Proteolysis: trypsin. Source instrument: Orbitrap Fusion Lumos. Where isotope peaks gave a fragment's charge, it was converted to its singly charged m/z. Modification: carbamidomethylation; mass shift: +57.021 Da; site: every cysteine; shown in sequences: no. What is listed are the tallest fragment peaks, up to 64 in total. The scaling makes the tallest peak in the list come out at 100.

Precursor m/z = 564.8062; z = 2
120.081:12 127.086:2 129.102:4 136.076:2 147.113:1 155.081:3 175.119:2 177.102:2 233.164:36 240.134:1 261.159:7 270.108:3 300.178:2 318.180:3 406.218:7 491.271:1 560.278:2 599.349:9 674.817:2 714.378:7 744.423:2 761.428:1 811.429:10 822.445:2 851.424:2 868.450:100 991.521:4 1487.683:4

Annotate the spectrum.
868.450,y8
233.164,a2
120.081,F immonium
811.429,y7
599.349,y5
261.159,b2
714.378,y6
406.218,y7++
155.081,GP internal
270.108,GPS[+27.9949] internal
318.180,b3
300.178,y5++
127.086,GP-CO internal
175.119,y1
851.424,y8-NH3
491.271,y9++

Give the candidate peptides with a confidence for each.
FIGPS[+27.9949]PEVVR
Confidence: 90%